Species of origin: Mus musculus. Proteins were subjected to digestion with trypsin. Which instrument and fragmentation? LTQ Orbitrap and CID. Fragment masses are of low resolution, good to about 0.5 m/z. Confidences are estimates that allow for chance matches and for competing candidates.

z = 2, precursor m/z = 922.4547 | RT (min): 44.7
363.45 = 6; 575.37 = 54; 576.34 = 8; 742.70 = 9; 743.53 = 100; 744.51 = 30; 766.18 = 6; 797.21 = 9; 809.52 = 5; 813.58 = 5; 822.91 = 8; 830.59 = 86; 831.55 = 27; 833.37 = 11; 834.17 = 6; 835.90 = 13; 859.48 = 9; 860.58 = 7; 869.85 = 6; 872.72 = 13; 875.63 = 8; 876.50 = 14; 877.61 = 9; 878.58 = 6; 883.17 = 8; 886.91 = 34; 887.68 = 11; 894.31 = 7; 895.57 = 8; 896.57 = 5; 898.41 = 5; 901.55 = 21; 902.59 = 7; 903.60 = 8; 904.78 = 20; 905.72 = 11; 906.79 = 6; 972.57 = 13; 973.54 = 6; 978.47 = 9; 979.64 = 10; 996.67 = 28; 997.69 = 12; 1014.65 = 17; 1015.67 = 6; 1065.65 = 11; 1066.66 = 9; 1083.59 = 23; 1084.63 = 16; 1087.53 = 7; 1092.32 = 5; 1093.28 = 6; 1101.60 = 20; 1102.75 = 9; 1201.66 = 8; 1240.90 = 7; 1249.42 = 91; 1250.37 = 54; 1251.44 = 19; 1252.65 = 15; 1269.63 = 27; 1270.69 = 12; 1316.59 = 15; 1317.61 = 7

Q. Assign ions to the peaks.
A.
y3 363.45
y5 575.37
y7 743.53
y8 830.59
y9 901.55
y10 972.57
y11 1087.53
y12 1201.66
y13 1316.59
y15(2+) 766.18
b8 872.72
b10 1014.65
b11 1101.60
b13 1269.63
b10-18 996.67
b11-18 1083.59
y5 13C 576.34
y7 13C 744.51
y8 13C 831.55
y9 13C 902.59
y10 13C 973.54
b10-18 13C 997.69
b10 13C 1015.67
b11 13C 1102.75
b13 13C 1270.69
y13 13C 1317.61

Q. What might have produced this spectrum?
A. VTLTLDNDAASPAPDTSR
How sure: firm, 99%

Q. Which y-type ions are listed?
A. y3, y5, y7, y8, y9, y10, y11, y12, y13 and y15.